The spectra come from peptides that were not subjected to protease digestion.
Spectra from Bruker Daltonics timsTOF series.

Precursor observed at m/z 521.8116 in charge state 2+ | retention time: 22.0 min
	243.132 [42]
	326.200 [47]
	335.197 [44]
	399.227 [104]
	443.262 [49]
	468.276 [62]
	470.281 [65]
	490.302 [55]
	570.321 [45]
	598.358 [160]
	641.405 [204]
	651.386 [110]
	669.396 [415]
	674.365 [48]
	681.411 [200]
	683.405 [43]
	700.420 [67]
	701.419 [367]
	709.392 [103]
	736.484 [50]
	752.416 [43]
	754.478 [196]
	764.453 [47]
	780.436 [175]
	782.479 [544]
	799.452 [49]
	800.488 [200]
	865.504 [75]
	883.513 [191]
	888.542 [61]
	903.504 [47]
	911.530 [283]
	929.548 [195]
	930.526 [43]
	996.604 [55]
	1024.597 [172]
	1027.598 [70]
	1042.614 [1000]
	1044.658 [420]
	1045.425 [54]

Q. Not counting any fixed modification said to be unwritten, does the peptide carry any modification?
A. The answer is no.

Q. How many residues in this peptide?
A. 9 residues in total.

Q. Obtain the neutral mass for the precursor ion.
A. 1041.609 Da = 2 × (m/z − 1.00728).

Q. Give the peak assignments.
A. 800.488: y7; 243.132: b2; 399.227: b3; 598.358: b5; 669.396: b6; 335.197: b6 2+; 782.479: b7; 911.530: b8; 651.386: b6-H2O; 326.200: b6-H2O 2+; 764.453: b7-H2O; 641.405: a6; 754.478: a7; 883.513: a8; 1042.614: precursor

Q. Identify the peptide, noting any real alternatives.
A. ELRAKALEL
Confidence: almost certain, 99%

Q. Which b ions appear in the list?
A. b2, b3, b5, b6, b7 and b8.